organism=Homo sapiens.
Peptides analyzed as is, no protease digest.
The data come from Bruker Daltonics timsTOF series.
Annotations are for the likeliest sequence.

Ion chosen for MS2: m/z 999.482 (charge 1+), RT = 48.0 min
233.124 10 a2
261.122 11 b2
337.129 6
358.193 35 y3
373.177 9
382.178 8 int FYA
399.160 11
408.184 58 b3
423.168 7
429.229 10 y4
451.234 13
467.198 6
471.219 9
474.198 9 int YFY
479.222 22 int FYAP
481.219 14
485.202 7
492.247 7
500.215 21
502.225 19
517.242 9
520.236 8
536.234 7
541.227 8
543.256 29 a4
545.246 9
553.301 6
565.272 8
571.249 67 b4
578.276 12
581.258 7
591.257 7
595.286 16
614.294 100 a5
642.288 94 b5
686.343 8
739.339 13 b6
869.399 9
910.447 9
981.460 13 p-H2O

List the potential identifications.
1) PYFYAPEL (0.99)

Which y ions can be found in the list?
y3 and y4.